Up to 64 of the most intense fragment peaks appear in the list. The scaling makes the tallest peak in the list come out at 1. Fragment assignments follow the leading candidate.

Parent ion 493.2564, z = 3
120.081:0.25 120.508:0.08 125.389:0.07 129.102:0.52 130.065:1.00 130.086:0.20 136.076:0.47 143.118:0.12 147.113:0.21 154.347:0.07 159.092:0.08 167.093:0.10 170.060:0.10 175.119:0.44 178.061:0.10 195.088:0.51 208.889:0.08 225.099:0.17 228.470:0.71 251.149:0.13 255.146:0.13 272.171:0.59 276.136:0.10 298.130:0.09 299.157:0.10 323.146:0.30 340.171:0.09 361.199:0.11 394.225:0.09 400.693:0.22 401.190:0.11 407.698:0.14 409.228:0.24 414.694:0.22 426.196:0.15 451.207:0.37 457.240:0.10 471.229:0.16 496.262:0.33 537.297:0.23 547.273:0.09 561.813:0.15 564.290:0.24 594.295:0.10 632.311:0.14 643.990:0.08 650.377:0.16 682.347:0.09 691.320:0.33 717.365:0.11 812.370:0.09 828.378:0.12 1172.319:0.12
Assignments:
- y(1), 147.113
- y(5), 537.297
- y(6), 650.377
- y(7)²⁺, 394.225
- b(5), 691.320
- b(6), 828.378
- b(6)²⁺, 414.694
- b(7)²⁺, 471.229
- b(9)²⁺, 594.295
- y(1)-H2O, 129.102
- y(1)-NH3, 130.086
- immonium F, 120.081
- immonium Y, 136.076
Likeliest peptide: RQYENHIFVGSK (confidence 0.90)
Elemental formula: C66H100N20O19
Calculated monoisotopic mass: 1476.7474 Da
Mass error: +0.0 ppm
Matched intensity: 28%
Precursor neutral mass: 1476.747 Da

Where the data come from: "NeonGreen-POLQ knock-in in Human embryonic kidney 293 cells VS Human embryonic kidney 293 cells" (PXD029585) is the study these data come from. Taxon: Homo sapiens. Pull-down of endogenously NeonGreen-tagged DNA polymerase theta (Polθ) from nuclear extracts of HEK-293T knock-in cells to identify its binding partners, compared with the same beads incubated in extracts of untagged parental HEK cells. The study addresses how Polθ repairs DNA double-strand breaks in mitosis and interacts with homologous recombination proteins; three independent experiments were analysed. The protease used was trypsin. Instrument: Orbitrap Exploris 480; fragmentation: HCD.